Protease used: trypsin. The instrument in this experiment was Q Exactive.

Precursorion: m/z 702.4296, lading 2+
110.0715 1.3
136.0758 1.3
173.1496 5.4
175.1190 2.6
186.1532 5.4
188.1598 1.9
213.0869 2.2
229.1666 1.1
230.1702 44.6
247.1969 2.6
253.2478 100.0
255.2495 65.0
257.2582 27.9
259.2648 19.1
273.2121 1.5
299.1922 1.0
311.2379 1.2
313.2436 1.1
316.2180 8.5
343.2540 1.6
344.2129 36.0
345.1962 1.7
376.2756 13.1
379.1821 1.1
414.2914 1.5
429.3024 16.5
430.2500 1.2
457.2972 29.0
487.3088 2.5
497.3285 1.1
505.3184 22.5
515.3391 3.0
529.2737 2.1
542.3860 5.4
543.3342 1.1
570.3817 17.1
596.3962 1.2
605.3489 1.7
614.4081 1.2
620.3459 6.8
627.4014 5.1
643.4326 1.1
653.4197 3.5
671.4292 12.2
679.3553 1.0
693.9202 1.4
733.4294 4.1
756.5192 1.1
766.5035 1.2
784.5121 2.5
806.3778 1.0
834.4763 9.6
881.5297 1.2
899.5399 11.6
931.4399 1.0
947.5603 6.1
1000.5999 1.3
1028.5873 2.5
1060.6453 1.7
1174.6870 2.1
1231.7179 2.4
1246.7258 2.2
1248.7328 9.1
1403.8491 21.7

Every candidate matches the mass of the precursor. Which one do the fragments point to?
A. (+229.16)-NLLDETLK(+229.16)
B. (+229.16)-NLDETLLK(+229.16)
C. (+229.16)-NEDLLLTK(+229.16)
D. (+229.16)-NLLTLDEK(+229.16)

D - (+229.16)-NLLTLDEK(+229.16).

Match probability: 99%
Fragment ions:
230.1702 → whole tag
316.2180 → a1
344.2129 → b1
376.2756 → y1
429.3024 → a2
457.2972 → b2
487.3088 → y2-H2O
505.3184 → y2
542.3860 → a3
570.3817 → b3
620.3459 → y3
643.4326 → a4
653.4197 → b4-H2O
671.4292 → b4
693.9202 → prec-NH3^2+
733.4294 → y4
756.5192 → a5
766.5035 → b5-H2O
784.5121 → b5
834.4763 → y5
881.5297 → b6-H2O
899.5399 → b6
947.5603 → y6
1028.5873 → b7
1060.6453 → y7
1403.8491 → prec